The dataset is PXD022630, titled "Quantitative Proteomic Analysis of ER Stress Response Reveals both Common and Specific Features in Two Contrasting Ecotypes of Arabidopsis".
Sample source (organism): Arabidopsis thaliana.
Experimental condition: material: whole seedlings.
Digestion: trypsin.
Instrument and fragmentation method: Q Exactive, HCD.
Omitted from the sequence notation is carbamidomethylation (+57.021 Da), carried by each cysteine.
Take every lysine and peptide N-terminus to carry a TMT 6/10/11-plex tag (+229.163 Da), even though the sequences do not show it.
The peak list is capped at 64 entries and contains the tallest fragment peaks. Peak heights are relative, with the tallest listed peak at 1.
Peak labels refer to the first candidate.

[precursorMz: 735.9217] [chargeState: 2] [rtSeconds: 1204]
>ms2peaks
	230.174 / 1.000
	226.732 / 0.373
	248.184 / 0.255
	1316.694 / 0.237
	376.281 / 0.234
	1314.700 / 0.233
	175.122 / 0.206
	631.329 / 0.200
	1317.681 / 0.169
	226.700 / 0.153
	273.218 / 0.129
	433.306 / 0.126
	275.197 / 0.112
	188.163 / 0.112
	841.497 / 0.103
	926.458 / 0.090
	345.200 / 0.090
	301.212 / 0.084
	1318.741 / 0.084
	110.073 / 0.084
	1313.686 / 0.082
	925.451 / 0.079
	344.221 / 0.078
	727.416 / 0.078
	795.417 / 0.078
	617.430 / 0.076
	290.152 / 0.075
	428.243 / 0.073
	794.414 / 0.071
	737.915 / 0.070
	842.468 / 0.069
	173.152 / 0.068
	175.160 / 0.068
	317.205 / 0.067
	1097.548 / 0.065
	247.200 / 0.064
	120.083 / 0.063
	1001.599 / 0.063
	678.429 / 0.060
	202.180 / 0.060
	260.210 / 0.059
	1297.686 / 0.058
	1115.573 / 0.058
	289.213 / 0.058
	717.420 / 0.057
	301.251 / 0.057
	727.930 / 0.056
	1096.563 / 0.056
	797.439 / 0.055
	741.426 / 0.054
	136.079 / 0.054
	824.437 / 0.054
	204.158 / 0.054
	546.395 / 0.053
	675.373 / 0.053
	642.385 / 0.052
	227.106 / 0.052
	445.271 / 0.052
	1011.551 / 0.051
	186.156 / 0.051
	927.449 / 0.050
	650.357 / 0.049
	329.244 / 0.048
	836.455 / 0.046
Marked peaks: 376.281 (y1 +K), 433.306 (y2 +G), 546.395 (y3 +L), 317.205 (b1 +S), 445.271 (b2 +Q), 631.329 (b4 +AD), 794.414 (b5 +Y), 925.451 (b6 +M), 428.243 (b2-NH3), 289.213 (a1), 727.416 (p-NH3²⁺), 136.079 (imm. Y), 230.174 (tag ion), 926.458 (b6 M+1), 927.449 (b6 M+2)
Potential peptides:
* SQADYMLGK	99%
Modifications: only the fixed ones
Elemental formula: C59[13C]8H109N13[15N]2O19S
Monoisotopic mass: 1469.7954 Da
Error: +22.7 ppm
Share of listed intensity explained: 34%
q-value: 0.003
Observed mass: 1469.829 Da
Order not shown by the fragments: A3-D4